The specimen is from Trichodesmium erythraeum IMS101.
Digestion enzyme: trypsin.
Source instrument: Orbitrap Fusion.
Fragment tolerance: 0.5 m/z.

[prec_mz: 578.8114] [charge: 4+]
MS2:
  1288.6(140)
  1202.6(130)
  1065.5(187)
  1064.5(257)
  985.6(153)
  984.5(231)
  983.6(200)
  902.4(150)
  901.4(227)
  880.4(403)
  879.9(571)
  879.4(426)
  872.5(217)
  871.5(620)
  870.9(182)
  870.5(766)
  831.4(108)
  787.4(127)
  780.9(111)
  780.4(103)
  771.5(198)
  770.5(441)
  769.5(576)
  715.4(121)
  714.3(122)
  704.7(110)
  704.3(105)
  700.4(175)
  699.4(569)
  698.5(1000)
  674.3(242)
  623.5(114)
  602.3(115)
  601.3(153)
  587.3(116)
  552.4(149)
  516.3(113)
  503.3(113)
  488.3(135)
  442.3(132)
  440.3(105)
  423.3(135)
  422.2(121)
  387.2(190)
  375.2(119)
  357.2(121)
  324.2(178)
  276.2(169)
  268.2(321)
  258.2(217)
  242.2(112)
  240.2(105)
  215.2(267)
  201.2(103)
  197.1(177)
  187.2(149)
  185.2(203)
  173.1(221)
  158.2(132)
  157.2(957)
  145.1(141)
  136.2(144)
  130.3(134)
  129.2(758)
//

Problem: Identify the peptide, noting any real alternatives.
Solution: AIELKPTSALSHYNLGNVQEK (99%)

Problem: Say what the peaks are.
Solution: 129.2 (y1-H2O) | 136.2 (imm Y) | 157.2 (a2) | 185.2 (b2) | 258.2 (y2-H2O) | 276.2 (y2) | 387.2 (y3-NH3) | 503.3 (y4) | 601.3 (y10²⁺) | 674.3 (y6) | 780.9 (y14²⁺) | 787.4 (y7) | 831.4 (y15²⁺) | 870.5 (y16-H2O²⁺) | 879.9 (y16²⁺) | 901.4 (y8) | 902.4 (y8 isotope) | 1064.5 (y9) | 1065.5 (y9 isotope) | 1288.6 (y11)

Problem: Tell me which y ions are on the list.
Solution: y2, y4, y6, y7, y8, y9, y10, y11, y14, y15 and y16.

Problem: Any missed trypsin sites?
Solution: It has none.

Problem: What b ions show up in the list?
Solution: b2.

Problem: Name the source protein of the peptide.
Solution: Glycosyl transferase, family 2 (Tery_1492, Q115P5), residues 72 to 92.